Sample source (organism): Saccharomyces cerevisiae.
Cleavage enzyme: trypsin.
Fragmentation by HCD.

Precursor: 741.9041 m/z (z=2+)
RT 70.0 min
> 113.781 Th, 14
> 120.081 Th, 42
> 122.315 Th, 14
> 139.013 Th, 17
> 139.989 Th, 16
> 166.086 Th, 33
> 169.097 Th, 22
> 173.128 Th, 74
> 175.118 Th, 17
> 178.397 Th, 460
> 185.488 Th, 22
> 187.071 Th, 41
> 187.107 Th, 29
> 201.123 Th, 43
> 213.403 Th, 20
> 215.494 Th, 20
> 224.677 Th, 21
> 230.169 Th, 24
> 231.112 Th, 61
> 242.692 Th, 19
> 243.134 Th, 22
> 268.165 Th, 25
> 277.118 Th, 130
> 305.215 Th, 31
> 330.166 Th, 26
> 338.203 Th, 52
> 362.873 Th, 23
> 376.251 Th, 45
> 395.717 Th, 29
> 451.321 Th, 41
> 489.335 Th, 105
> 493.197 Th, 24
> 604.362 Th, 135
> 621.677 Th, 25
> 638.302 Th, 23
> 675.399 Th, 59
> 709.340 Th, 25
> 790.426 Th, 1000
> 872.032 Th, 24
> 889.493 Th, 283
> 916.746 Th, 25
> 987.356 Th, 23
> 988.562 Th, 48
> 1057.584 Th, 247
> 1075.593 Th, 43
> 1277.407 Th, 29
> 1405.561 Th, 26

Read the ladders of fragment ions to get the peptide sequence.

From precursor m/z 741.9041 and charge 2+, the neutral mass comes to 1481.794 Da.

b ions in order from the N-terminus, measured from a proton (1.007):
b1 376.251: +375.244 = A with the terminal +304.21
b2 489.335: +113.084 = L/I
b3 604.362: +115.027 = D
b4 675.399: +71.037 = A
b5 790.426: +115.027 = D
b6 889.493: +99.067 = V
b7 988.562: +99.069 = V
b8 1075.593: +87.031 = S
Final b -> MH+ less water: 389.20 = a gap that this step does not resolve

That gives (+304.21)-ALDADVVS[389.20 Da]; these steps do not settle the rest. Read L as L or I.

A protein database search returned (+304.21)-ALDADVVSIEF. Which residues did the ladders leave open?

389.20: IEF, 389.195 by calculation
Total: 1481.794 Da calculated, 1481.794 Da from the precursor.

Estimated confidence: very high
Annotation: imm F 120.08, y1 166.09, internal VS-H2O 169.10, internal SI-CO 173.13, internal DA 187.07, internal VS 187.11, internal SI 201.12, internal IE 243.13, y2-H2O 277.12, tag ion 305.22, internal SIE 330.17, b1 376.25, b2 489.34, b3 604.36, b4 675.40, b5 790.43, b6 889.49, b7 988.56, b8-H2O 1057.58, b8 1075.59